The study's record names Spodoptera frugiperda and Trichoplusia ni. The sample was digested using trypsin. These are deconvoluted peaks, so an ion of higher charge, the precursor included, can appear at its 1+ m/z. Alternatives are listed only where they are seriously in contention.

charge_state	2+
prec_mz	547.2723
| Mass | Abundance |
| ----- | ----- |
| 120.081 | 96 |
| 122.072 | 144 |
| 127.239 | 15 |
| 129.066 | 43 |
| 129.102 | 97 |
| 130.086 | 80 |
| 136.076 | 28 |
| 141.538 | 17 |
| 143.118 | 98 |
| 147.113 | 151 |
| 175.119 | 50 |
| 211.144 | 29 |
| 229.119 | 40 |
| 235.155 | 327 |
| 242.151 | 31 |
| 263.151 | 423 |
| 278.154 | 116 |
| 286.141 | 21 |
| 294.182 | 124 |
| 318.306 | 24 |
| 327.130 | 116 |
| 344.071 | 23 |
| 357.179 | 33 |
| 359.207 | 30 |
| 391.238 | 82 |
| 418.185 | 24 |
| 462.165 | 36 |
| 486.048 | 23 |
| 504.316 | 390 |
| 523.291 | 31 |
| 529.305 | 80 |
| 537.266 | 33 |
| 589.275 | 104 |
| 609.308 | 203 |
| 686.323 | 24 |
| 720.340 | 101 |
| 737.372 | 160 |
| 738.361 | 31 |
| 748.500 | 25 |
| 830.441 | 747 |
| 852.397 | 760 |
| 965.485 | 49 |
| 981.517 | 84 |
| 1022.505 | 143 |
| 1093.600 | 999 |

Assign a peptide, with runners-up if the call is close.
AGLDQSMLMK (prob. 0.99)

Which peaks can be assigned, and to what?
y1 at 147.113; y2 at 278.154; y3 at 391.238; y5 at 609.308; y6 at 737.372; y7 at 852.397; y8 at 965.485; y9 at 1022.505; b2 at 129.066; b3 at 242.151; b4 at 357.179; y1-H2O at 129.102; y1-NH3 at 130.086; y6-NH3 at 720.340; y7-NH3++ at 418.185; int GLD at 286.141; int DQSM at 462.165